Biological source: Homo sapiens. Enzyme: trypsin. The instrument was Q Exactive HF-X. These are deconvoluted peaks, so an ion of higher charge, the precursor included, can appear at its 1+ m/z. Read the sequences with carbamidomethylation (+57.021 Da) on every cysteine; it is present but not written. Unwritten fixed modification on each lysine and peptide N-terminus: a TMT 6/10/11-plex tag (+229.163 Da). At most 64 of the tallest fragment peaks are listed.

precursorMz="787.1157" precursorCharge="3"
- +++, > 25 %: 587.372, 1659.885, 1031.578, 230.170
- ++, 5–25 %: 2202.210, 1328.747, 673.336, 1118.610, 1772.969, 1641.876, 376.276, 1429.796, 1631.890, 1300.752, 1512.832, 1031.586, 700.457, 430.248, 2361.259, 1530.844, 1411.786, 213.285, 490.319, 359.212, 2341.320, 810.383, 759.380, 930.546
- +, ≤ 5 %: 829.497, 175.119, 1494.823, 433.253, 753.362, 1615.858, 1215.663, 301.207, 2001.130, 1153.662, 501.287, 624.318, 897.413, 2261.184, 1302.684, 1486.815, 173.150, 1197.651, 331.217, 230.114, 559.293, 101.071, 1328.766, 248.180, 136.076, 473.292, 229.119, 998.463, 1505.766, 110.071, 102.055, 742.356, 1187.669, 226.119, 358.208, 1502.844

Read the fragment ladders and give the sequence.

For the precursor at m/z 787.1157 in charge state 3+, the neutral mass is 2358.325 Da.

Reading from the C-terminal end, the y series starts at water plus a proton (19.018):
y1 376.276: +357.258 = K(+229.16)
y2 490.319: +114.043 = N
y3 587.372: +97.053 = P
y4 700.457: +113.085 = L/I
y5 829.497: +129.040 = E
y6 930.546: +101.049 = T
y7 1031.586: +101.040 = T
y? 1328.766: +297.180 = an open gap
y? 2001.130: +672.364 = an open gap
Mass difference, last y ion to MH+: 358.20 = E with the terminal +229.16

The b ions, taken from the N-terminus, build up from a proton (1.007):
b1 359.212: +358.205 = E with the terminal +229.16
b2 430.248: +71.036 = A
b3 559.293: +129.045 = E
b5 1031.578: +472.285 = a mass that would fit D + K(+229.16)
b6 1118.610: +87.032 = S
b7 1215.663: +97.053 = P
b8 1328.747: +113.084 = L/I
b9 1429.796: +101.049 = T
b10 1530.844: +101.048 = T
b11 1659.885: +129.041 = E
b12 1772.969: +113.084 = L/I
Gap from the last b ion to MH+ - H2O: 568.35 = an open gap

From these steps alone: EAE<472.285>SPLTTELPNK. L is written for L/I.

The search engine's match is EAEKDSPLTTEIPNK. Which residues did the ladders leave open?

K(+229.16)D weighs 472.285, for the gap of 472.285.
Whole peptide: calculated 2358.325 Da, measured 2358.325.

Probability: 99%
Fragment matches: 102.06 imm(E); 230.17 intact tag; 331.22 a_1; 359.21 b_1; 376.28 y_1; 430.25 b_2; 473.29 y_2-NH3; 490.32 y_2; 559.29 b_3; 587.37 y_3; 700.46 y_4; 829.50 y_5; 930.55 y_6; 1031.58 b_5; 1031.59 y_7; 1118.61 b_6; 1187.67 a_7; 1197.65 b_7-H2O; 1215.66 b_7; 1300.75 a_8; 1328.75 b_8; 1328.77 y_10; 1411.79 b_9-H2O; 1429.80 b_9; 1502.84 a_10; 1512.83 b_10-H2O; 1530.84 b_10; 1631.89 a_11; 1641.88 b_11-H2O; 1659.89 b_11; 1772.97 b_12; 2001.13 y_14